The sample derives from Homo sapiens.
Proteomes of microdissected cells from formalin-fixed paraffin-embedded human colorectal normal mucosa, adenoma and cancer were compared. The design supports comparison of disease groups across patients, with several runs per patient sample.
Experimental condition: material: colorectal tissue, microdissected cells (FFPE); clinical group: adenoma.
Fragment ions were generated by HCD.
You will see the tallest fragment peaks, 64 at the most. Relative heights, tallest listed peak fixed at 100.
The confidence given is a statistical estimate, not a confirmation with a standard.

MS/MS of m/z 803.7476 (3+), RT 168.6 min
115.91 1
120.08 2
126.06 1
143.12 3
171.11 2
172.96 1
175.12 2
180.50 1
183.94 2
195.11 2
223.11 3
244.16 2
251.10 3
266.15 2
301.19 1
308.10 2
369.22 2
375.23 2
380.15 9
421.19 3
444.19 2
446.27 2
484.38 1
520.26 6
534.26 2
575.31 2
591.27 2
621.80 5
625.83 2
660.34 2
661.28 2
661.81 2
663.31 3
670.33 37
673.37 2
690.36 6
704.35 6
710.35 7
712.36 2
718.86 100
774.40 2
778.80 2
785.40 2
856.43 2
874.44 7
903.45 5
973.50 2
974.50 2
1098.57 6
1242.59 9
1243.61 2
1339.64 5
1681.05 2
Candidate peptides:
* AVPSVC(+57.02)FLVPPPNQEAQEAVTR [99%]
PTMs: carbamidomethylation on C6
Precursor error: +2.1 ppm
Matched peaks: y1 = 175.12, y3 = 375.23, y4 = 446.27, y5 = 575.31, y7 = 774.40, y8 = 903.45, y11 = 1242.59, y11++ = 621.80, y12 = 1339.64, y12++ = 670.33, y13++ = 718.86, b2 = 171.11, b8 = 874.44, b9 = 973.50, y12-NH3++ = 661.81, y13-NH3++ = 710.35, b8-H2O = 856.43, a2 = 143.12, int(PP) = 195.11, int(C(+57.02)F) = 308.10, int(C(+57.02)FL) = 421.19, int(PSVC(+57.02)) = 444.19, int(VC(+57.02)FL) = 520.26, int(PPPNQ) = 534.26, int(PPPNQE) = 663.31, immonium F = 120.08, b9 iso1 = 974.50